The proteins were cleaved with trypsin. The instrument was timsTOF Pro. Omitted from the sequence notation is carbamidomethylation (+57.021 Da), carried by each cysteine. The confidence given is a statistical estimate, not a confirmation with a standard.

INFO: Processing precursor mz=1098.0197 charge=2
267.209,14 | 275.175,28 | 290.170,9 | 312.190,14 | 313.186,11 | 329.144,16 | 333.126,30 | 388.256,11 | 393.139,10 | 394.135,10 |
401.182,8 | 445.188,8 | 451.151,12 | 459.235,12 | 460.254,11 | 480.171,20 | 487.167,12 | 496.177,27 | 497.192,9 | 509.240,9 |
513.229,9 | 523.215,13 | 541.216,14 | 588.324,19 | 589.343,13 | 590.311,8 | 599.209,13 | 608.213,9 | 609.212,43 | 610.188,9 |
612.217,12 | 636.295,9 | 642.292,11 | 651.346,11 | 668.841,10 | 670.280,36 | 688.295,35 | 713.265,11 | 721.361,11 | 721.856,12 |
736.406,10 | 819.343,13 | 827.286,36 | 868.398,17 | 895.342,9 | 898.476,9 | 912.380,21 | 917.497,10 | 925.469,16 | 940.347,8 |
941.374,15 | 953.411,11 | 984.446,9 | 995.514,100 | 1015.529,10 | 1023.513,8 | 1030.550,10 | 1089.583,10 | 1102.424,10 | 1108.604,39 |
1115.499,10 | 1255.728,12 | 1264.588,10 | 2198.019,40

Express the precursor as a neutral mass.
The calculation (m/z − 1.00728) × 2 returns 2194.025 Da.

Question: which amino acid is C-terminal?
K (lysine).

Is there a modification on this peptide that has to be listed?
Yes. What should be reported: deamidation on Q14.

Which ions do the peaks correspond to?
- y2, 275.175
- y3, 388.256
- y5, 588.324
- y7, 898.476
- y8, 995.514
- y9, 1108.604
- b3, 333.126
- b4, 496.177
- b7, 827.286
- y17-H2O(2+), 1023.513
- int(AIQ), 313.186
- int(NYD), 393.139
- int(SNYD), 480.171
- int(PYFQ(deam)AI), 721.361

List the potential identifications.
  MSNYDTDLFIPYFQ(deam)AIQK (0.95)

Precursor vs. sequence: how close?
Referenced to the computed m/z of 1098.0219, the error is -2.0 ppm.

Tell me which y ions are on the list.
y2, y3, y5, y7, y8 and y9.